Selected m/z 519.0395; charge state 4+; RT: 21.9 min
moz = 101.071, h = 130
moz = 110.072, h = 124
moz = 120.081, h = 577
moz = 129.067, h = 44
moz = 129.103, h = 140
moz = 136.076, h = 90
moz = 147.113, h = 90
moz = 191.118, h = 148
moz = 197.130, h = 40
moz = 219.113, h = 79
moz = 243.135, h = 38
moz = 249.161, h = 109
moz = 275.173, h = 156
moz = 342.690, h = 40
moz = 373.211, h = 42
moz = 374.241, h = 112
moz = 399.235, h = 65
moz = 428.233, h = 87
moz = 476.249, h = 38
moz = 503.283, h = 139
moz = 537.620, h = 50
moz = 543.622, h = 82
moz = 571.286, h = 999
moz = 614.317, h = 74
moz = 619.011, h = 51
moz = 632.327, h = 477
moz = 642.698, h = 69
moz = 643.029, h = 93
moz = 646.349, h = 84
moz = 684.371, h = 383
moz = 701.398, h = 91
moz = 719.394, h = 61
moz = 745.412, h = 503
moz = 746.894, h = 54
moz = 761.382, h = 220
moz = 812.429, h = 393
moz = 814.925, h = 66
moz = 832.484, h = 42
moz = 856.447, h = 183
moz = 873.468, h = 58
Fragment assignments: 147.11 = y1, 719.39 = y6, 832.48 = y7, 646.35 = y11^2, 814.93 = y14^2, 543.62 = y14^3, 619.01 = y16^3, 642.70 = y17^3, 219.11 = b2, 129.10 = y1-H2O, 191.12 = a2, 110.07 = imm(H), 120.08 = imm(F), 643.03 = y17^3 iso1
Interpretation: FALIHTVDSEKLAHNLHK (90%)
Calculated mass: 2072.1167 Da
Backbone bonds with an ion: 7 of 17
Residues whose order the peaks leave open: H5-V7, D8-K11, A13-H17
Likely interfering peptide: RLEGDLQIEEVGAK (3+), giving 275.17 = y3, 374.24 = y4, 399.24 = b3, 503.28 = y5, 571.29 = b5, 632.33 = y6, 684.37 = b6, 745.41 = y7, 812.43 = b7, 873.47 = y8

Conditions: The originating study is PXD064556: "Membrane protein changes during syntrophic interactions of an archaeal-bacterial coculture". Organisms in this study: Nitratidesulfovibrio vulgaris str. Hildenborough and Methanococcus maripaludis S2. Sample conditions: material: whole cells; medium: CCMA medium, anaerobic, 37 °C; time: stationary phase. The protease here was trypsin. Instrument: Orbitrap Exploris 480; fragmentation: HCD.